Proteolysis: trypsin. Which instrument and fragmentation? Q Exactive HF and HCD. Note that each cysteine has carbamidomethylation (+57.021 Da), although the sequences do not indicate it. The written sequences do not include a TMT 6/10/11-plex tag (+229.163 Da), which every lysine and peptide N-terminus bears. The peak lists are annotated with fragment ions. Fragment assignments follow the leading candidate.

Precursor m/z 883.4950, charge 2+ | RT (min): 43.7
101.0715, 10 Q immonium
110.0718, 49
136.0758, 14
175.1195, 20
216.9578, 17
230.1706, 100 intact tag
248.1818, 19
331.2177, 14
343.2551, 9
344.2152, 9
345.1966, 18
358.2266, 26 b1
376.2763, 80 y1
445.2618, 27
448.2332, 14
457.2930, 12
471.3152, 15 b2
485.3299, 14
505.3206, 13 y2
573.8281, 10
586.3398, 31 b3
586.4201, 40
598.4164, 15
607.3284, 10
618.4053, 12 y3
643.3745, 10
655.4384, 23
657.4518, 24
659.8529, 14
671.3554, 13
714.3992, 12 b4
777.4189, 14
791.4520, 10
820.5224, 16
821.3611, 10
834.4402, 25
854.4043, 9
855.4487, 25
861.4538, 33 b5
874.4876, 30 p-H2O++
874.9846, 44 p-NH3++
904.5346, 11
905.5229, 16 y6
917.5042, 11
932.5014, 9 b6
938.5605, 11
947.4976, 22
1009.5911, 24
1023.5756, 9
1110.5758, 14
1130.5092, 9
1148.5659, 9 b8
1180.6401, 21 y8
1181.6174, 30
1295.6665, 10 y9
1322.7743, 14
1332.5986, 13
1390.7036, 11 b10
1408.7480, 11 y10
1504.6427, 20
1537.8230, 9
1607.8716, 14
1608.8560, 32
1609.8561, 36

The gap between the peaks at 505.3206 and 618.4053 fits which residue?
The residue matching the gap of 113.0847 is leucine or isoleucine (L/I), residue mass 113.0841.

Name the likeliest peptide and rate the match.
  QIDQFASEIEK 99%
Likely interfering peptide: LAALGPEGAHGDTTFEYQDLCR (3+), giving 175.1195 y1, 448.2332 y3, 485.3299 b3, 598.4164 b4, 655.4384 b5, 1009.5911 b9, 1504.6427 y12